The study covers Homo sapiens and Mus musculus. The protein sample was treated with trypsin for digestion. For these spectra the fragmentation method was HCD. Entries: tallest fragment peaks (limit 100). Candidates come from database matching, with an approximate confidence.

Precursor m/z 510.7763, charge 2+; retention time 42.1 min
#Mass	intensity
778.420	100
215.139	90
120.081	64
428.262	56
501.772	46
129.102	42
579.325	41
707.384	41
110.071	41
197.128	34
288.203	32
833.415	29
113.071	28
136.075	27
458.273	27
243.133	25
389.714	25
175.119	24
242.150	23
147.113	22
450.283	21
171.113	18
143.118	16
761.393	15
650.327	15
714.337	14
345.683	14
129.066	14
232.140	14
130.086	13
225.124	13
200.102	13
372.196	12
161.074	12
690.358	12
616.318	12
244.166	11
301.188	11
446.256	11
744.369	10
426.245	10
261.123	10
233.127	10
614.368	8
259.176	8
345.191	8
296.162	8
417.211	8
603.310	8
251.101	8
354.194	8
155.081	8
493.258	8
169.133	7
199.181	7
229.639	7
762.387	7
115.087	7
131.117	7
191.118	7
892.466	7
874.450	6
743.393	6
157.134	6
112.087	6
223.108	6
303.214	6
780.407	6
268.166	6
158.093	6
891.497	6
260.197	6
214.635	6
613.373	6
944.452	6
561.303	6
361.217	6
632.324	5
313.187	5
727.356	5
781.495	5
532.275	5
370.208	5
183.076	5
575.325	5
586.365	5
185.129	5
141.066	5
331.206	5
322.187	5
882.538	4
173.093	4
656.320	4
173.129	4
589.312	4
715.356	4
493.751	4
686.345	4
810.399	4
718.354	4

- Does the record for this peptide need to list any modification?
  No, nothing to report.

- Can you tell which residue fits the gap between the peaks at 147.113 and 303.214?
  The spacing comes out at 156.101. That corresponds to arginine (R), residue mass 156.101.

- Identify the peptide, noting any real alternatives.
  ELAQEFRK
Confidence: high, 99%
Could also be: -

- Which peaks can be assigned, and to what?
  - y6, 778.420
- a2, 215.139
- Imm-F, 120.081
- precursor-H2O(2+), 501.772
- y1-H2O, 129.102
- y4, 579.325
- y5, 707.384
- b2, 243.133
- y6(2+), 389.714
- y1, 147.113
- y3, 450.283
- y6-NH3, 761.393
- y5-NH3(2+), 345.683
- y1-NH3, 130.086
- b2-H2O, 225.124
- internal AQ, 200.102
- y5-NH3, 690.358
- y7(2+), 446.256
- y5-H2O(2+), 345.191
- b3-H2O, 296.162
- y5(2+), 354.194
- b7, 874.450
- internal LA-CO, 157.134
- Imm-R-NH3, 112.087
- y2, 303.214
- y7, 891.497
- internal LAQ, 313.187
- internal LA, 185.129